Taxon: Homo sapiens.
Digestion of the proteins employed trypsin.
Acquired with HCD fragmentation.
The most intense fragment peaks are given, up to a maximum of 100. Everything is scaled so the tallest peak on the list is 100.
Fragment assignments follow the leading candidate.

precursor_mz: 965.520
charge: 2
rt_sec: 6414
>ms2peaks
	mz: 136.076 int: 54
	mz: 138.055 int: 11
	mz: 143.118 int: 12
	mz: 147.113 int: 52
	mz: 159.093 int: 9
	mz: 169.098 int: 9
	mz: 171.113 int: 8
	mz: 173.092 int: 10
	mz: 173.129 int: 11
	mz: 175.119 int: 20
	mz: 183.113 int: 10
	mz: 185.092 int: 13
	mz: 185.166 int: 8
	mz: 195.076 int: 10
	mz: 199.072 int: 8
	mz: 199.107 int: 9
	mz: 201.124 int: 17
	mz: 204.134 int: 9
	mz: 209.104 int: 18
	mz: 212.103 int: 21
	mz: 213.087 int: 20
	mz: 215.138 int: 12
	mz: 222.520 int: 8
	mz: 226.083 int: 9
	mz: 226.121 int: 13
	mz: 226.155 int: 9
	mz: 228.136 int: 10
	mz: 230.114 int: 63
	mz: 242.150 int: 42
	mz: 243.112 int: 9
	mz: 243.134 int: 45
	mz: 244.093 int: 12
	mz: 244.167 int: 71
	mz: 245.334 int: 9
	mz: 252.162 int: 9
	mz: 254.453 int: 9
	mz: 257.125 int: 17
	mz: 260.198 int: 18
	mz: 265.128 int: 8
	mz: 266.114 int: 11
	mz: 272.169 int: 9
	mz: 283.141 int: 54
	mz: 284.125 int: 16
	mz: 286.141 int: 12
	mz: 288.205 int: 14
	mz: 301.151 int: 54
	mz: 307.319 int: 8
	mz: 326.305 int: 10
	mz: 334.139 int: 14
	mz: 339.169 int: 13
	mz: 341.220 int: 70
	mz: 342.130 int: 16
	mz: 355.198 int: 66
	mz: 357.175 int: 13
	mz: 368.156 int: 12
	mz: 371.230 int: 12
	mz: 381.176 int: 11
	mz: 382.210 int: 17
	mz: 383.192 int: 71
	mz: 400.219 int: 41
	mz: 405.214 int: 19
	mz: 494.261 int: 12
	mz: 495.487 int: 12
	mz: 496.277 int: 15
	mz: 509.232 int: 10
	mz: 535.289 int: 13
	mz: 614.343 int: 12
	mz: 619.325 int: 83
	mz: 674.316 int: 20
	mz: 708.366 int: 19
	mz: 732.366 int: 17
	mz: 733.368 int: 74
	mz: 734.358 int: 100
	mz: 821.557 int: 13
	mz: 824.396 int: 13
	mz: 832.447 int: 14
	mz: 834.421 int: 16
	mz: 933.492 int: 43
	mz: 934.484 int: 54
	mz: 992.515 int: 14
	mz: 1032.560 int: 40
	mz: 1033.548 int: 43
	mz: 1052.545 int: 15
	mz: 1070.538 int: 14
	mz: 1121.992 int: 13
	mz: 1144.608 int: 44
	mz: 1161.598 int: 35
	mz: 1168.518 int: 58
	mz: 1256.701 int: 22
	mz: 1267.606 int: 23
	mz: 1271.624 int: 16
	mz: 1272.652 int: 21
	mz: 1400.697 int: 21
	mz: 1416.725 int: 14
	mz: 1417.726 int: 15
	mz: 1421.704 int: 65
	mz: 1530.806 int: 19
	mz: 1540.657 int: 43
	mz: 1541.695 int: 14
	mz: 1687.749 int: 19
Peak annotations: y1 +K (147.113); y2 +L (260.198); y5 +TEE (619.325); y6 +N (733.368); y7 +V (832.447); y8 +T (933.492); y9 +V (1032.560); y10 +Q[+0.9840] (1161.598); y12 +QQ (1417.726); y13 +L (1530.806); b2 +QT (230.114); b3 +A (301.151); b4 +V (400.219); y3-H2O (371.230); y12-NH3 (1400.697); b2-H2O (212.103); b2-NH3 (213.087); b3-H2O (283.141); b3-NH3 (284.125); b4-H2O (382.210); b4-NH3 (383.192); b5-NH3 (496.277); int. VLQ (341.220); int. QQ[+0.9840]V (357.175)
Candidates, best first:
  QTAVLQQQ[+0.9840]VTVNTEELK (favoured)
  QTAVLQQQVTVN[+0.9840]TEELK (outside chance)
The fragments leave the site open.
From protein: Keratin, type I cytoskeletal 20 (KRT20, P35900); Protein positions: 264-280; Protein's organism: Homo sapiens; Precursor neutral mass: 1929.025 Da